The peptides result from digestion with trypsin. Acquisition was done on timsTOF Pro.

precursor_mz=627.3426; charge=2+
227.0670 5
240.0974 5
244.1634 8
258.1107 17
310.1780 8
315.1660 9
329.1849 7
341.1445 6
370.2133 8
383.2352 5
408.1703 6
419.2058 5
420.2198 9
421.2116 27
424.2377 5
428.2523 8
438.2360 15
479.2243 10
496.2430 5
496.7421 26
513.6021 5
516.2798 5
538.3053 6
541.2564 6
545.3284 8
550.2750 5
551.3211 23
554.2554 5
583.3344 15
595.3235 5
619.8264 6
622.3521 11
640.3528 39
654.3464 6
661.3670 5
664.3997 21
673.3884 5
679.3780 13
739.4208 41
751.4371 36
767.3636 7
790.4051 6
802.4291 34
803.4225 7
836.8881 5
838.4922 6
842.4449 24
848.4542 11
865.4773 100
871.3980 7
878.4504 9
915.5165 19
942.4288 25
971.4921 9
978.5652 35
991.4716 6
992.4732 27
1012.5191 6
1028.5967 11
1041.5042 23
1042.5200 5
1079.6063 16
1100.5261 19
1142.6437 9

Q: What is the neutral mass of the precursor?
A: The m/z less the proton mass (1.00728), all multiplied by 2, is 1252.671 Da.

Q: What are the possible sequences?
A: SSTINSLLQYK
Probability: 0.99

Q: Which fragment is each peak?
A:
865.48  y7
751.44  y6
978.57  y8
421.21  y3-NH3
551.32  y4
664.40  y5
258.11  b3-H2O
1079.61  y9
438.24  y3
848.45  y7-NH3
315.17  INS internal
428.25  INSL internal
310.18  y2
329.18  TIN internal
424.24  y7-H2O²⁺

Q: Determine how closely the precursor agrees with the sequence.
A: The mass error is +3.5 ppm, as the calculated m/z is 627.3404.

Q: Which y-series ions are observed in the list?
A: y2, y3, y4, y5, y6, y7, y8 and y9.